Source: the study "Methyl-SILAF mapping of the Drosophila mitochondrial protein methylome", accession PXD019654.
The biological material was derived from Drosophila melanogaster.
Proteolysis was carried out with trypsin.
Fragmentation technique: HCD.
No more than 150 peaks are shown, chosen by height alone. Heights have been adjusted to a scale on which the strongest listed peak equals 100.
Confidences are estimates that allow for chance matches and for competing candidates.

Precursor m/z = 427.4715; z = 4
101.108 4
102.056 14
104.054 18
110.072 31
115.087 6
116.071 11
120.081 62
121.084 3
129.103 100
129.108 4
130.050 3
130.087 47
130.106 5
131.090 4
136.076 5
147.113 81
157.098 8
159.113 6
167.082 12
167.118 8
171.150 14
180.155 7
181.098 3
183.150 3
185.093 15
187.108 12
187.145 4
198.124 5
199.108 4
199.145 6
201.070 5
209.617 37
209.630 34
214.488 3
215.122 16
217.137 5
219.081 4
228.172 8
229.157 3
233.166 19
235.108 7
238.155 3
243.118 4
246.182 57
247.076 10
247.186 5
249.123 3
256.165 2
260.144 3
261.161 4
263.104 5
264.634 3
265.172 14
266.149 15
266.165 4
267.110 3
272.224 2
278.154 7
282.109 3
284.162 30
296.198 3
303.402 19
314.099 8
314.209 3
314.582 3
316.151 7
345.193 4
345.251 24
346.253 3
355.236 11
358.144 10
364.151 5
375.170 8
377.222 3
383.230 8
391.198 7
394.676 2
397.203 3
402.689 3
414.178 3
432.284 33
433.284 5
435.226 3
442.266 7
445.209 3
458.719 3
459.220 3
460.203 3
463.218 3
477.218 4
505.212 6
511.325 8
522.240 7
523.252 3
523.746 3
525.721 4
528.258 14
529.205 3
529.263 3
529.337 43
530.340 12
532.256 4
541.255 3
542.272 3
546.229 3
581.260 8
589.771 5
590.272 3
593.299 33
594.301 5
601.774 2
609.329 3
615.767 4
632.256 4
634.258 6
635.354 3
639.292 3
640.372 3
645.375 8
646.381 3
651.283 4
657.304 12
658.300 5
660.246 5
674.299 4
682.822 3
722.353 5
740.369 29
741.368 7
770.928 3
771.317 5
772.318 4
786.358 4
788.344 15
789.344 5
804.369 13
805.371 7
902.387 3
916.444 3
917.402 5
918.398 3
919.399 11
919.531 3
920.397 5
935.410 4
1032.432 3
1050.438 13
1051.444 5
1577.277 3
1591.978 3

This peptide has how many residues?
Its length is 14 residues.

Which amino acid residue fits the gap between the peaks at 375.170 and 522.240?
The gap amounts to 147.070; the matching residue is phenylalanine (F) at residue mass 147.068.

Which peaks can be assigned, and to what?
147.11 -> y1+; 246.18 -> y2+; 345.25 -> y3+; 432.28 -> y4+; 529.34 -> y5+; 265.17 -> y5++; 919.53 -> y8+; 260.14 -> b2+; 375.17 -> b3+; 522.24 -> b4+; 651.28 -> b5+; 788.34 -> b6+; 394.68 -> b6++; 916.44 -> b7+; 458.72 -> b7++; 532.26 -> b8++; 589.77 -> b9++; 129.10 -> y1-H2O+; 130.09 -> y1-NH3+; 228.17 -> y2-H2O+; 229.16 -> y2-NH3+; 511.33 -> y5-H2O+; 256.17 -> y5-H2O++; 243.12 -> b2-NH3+; 358.14 -> b3-NH3+; 505.21 -> b4-NH3+; 634.26 -> b5-NH3+; 771.32 -> b6-NH3+; 523.25 -> b8-H2O++; 523.75 -> b8-NH3++; 581.26 -> b9-NH3++; 101.11 -> a1+; 157.10 -> int. PS-CO; 159.11 -> int. SV-CO; 167.08 -> int. PS-H2O; 171.15 -> int. VV-CO; 185.09 -> int. PS; 187.11 -> int. SV; 199.15 -> int. VV; 219.08 -> int. MD-CO; 235.11 -> int. DF-CO; 247.08 -> int. MD; 263.10 -> int. DF; 266.15 -> int. PSV-H2O; 266.17 -> int. HK; 267.11 -> int. EH; 284.16 -> int. PSV; 383.23 -> int. PSVV; 391.20 -> int. KFD; 414.18 -> int. FEH; 528.26 -> int. HKFD; 529.21 -> int. DFEH; 542.27 -> int. FEHK; 102.06 -> immonium E; 104.05 -> immonium M; 110.07 -> immonium H; 120.08 -> immonium F; 121.08 -> immonium F isotope; 131.09 -> y1-NH3+ isotope; 247.19 -> y2+ isotope; 346.25 -> y3+ isotope; 433.28 -> y4+ isotope; 459.22 -> b7++ isotope; 529.26 -> int. HKFD isotope; 530.34 -> y5+ isotope; 590.27 -> b9++ isotope; 772.32 -> b6-NH3+ isotope; 789.34 -> b6+ isotope

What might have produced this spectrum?
KMDFEHKFDPSVVK, 99%

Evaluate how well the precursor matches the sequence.
m/z calculated: 427.4697. Resulting error: +4.2 ppm.